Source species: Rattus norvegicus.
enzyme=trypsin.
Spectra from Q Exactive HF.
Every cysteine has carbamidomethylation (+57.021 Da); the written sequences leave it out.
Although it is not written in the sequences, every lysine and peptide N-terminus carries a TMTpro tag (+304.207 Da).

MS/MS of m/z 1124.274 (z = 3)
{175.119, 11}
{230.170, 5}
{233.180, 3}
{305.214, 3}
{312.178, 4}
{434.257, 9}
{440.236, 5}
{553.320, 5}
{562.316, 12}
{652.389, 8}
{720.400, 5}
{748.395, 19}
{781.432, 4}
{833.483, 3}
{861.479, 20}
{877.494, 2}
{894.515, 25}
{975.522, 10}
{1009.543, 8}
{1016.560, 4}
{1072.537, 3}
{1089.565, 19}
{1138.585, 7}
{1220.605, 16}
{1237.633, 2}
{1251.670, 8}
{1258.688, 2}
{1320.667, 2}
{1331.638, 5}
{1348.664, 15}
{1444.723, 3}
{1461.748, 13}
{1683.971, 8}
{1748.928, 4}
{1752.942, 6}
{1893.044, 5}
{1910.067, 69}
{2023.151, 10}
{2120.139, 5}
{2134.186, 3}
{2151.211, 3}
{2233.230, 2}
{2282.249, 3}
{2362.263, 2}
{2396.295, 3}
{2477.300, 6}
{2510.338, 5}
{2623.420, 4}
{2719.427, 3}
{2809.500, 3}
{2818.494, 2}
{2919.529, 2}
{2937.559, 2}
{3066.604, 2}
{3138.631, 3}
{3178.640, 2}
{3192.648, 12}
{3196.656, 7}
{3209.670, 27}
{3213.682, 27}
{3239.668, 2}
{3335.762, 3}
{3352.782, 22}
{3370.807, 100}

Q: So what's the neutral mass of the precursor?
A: 3369.800 Da, which is the difference m/z − 1.00728 multiplied by 3.

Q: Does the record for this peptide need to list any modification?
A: No, none.

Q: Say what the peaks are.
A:
m/z 175.119: y1 +R
m/z 312.178: y2 +H
m/z 440.236: y3 +Q
m/z 553.320: y4 +I
m/z 652.389: y5 +V
m/z 781.432: y6 +E
m/z 894.515: y7 +L
m/z 1009.543: y8 +D
m/z 1138.585: y9 +E
m/z 1251.670: y10 +L
m/z 1683.971: y11 +K
m/z 1910.067: y13 +PE
m/z 2023.151: y14 +I
m/z 2151.211: y15 +Q
m/z 2282.249: y16 +M
m/z 2396.295: y17 +N
m/z 2510.338: y18 +N
m/z 2623.420: y19 +L
m/z 2809.500: y20 +W
m/z 2937.559: y21 +Q
m/z 434.257: b1 +E
m/z 562.316: b2 +Q
m/z 748.395: b3 +W
m/z 861.479: b4 +L
m/z 975.522: b5 +N
m/z 1089.565: b6 +N
m/z 1220.605: b7 +M
m/z 1348.664: b8 +Q
m/z 1461.748: b9 +I
m/z 2120.139: b12 +PEK
m/z 2233.230: b13 +L
m/z 2362.263: b14 +E
m/z 2477.300: b15 +D
m/z 2719.427: b17 +LE
m/z 2818.494: b18 +V
m/z 877.494: y7-NH3
m/z 833.483: y11-H2O²⁺
m/z 1893.044: y13-NH3
m/z 2134.186: y15-NH3
m/z 2919.529: y21-H2O
m/z 1072.537: b6-NH3
m/z 1331.638: b8-NH3
m/z 1444.723: b9-NH3
m/z 720.400: a3
m/z 1320.667: a8
m/z 3370.807: p
m/z 1016.560: internal-PEKLED
m/z 305.214: whole tag

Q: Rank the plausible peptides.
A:
1. EQWLNNMQIPEKLEDLEVIQHR: 0.99

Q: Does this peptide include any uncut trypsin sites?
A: 1; cleavage was missed after K12.